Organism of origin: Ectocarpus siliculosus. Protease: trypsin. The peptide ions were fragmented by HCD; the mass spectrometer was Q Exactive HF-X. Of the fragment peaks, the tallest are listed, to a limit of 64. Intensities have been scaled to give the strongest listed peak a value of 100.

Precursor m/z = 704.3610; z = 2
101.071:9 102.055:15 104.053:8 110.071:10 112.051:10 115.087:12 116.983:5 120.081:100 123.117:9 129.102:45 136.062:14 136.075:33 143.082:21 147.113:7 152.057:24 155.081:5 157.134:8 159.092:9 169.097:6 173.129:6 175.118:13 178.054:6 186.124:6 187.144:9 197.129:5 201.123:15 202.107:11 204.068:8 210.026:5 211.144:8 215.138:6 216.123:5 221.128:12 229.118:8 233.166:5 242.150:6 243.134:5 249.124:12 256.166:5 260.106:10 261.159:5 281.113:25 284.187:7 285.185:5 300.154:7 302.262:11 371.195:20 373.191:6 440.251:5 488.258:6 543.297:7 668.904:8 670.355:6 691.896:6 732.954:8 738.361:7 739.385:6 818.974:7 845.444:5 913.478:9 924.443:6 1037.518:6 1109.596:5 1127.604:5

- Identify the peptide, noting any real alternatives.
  {"AALDLWKDITFD": "99%"}

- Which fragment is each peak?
  y2 +FD = 281.113, y6 = 738.361, y7 +W = 924.443, y8 +L = 1037.518, b2 +AA = 143.082, b3 +L = 256.166, b4 +D = 371.195, b6 +LW = 670.355, b8 +KD = 913.478, b10 +IT = 1127.604, b10-18 = 1109.596, a2 = 115.087, ALD internal = 300.154, imm F = 120.081, imm W = 159.092

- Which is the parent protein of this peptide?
  Ribulose bisphosphate carboxylase large chain (rbcL, P24313), residues 460 to 471.

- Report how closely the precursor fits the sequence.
  m/z (calc) = 704.3614; error = -0.5 ppm.

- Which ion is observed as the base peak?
  m/z 120.081 is imm F: the immonium ion of phenylalanine.

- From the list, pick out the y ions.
  y2, y6, y7 and y8.